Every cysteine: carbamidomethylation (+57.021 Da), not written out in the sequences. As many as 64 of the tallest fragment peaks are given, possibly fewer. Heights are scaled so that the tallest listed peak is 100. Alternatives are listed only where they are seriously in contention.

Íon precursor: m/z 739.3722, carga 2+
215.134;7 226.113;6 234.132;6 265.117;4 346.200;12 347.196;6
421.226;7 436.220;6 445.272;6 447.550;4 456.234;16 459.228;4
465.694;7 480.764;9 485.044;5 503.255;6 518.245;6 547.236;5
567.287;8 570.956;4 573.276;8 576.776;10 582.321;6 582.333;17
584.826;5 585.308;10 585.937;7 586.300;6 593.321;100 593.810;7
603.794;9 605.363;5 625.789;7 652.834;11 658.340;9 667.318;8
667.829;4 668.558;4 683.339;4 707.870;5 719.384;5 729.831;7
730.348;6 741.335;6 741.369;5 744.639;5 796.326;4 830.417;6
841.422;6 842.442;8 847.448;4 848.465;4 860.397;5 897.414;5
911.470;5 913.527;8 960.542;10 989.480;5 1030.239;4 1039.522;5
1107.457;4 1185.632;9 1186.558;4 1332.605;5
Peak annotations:
a2	265.117
y3	346.200
y4	445.272
y8(2+)	480.764
y5	582.333
y10(2+)	593.321
y6	719.384
b6-18	741.335
PQLQHH internal	741.369
y7-17	830.417
y7	847.448
y8	960.542
y10	1185.632
b10-17	1186.558
Match: YEPQLQHHVAQK (99%)
Elemental formula: C66H100N20O19
Monoisotopic mass: 1476.7474 Da
Mass error: -11.8 ppm
Bonds covered: 7 of 11
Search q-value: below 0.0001
Neutral mass: 1476.730 Da
Specificity: one end was not made by the enzyme

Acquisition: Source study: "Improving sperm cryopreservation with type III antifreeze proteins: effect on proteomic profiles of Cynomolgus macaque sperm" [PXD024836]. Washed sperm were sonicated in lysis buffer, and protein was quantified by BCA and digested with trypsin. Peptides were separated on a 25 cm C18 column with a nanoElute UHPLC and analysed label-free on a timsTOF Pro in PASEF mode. Experimental condition: organism: Macaca fascicularis; material: sperm. The enzyme used for digestion was trypsin. Instrument: timsTOF Pro.